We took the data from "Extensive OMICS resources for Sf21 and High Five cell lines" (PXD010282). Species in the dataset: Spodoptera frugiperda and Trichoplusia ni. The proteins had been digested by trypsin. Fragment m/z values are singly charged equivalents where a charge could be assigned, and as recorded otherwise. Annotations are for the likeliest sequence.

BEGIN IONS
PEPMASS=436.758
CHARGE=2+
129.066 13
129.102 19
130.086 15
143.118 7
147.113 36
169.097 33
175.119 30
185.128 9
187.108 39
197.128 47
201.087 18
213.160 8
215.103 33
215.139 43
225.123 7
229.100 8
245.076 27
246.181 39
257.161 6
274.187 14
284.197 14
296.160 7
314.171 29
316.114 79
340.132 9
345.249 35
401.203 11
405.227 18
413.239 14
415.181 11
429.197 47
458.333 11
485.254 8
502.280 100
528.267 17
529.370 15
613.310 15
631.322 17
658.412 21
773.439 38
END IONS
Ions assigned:
- 147.113: y1 +K
- 246.181: y2 +V
- 345.249: y3 +V
- 458.333: y4 +I
- 529.370: y5 +A
- 658.412: y6 +E
- 773.439: y7 +D
- 215.103: b2 +VD
- 415.181: b4 +EA
- 528.267: b5 +I
- 129.102: y1-H2O
- 130.086: y1-NH3
- 187.108: a2
- 284.197: AIV internal
- 296.160: EAI-H2O internal
- 314.171: EAI internal
- 316.114: DEA internal
- 413.239: EAIV internal
- 429.197: DEAI internal
Leading candidate: VDEAIVVK
Match confidence: 0.99
Molecular formula: C39H69N9O13 | Share of listed intensity explained: 54% | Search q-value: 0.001